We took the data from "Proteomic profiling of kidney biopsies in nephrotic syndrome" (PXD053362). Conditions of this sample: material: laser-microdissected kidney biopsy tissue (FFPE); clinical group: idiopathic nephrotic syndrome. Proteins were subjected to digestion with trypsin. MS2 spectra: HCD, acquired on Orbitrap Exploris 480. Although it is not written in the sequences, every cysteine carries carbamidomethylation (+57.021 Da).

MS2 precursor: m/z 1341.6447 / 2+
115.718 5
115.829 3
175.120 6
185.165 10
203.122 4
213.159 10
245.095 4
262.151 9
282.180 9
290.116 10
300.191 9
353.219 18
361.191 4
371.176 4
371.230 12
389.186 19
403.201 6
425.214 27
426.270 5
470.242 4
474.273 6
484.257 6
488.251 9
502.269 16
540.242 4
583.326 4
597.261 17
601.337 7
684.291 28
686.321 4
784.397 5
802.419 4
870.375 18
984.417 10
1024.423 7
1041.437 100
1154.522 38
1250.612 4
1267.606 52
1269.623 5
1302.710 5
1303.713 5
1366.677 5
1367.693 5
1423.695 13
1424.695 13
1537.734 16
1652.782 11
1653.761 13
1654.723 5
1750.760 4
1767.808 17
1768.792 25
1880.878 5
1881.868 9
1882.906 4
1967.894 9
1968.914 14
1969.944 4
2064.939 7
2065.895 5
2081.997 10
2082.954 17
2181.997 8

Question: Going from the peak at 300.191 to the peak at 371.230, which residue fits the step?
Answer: It works out to 71.039, which fits alanine (A) (residue mass 71.037).

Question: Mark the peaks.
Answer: [(175.120, "y1"), (185.165, "a2"), (213.159, "b2"), (262.151, "y2"), (282.180, "b3-H2O"), (290.116, "internal-SAM"), (300.191, "b3"), (353.219, "b4-H2O"), (371.230, "b4"), (389.186, "internal-SAMV"), (403.201, "internal-ISAM"), (425.214, "y3"), (474.273, "a5"), (484.257, "b5-H2O"), (502.269, "b5"), (540.242, "y4"), (583.326, "b6-H2O"), (597.261, "y5"), (601.337, "b6"), (684.291, "y6"), (784.397, "b8-H2O"), (802.419, "b8"), (870.375, "y7"), (984.417, "y8"), (1024.423, "y9-NH3"), (1041.437, "y9"), (1154.522, "y10"), (1267.606, "y11"), (1366.677, "y12"), (1423.695, "y13"), (1424.695, "y13 M+1"), (1537.734, "y14"), (1652.782, "y15"), (1750.760, "y16-NH3"), (1767.808, "y16"), (1880.878, "y17"), (1881.868, "y17 M+1"), (1967.894, "y18"), (2064.939, "y19-NH3")]

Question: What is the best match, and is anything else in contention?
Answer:
1. VISAMVNSLDDNGVLIGNWSGDYSR: 99%

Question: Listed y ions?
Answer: y1, y2, y3, y4, y5, y6, y7, y8, y9, y10, y11, y12, y13, y14, y15, y16, y17 and y18.

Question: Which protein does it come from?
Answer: Protein-glutamine gamma-glutamyltransferase K (TGM1, P22735), residues 324 to 348.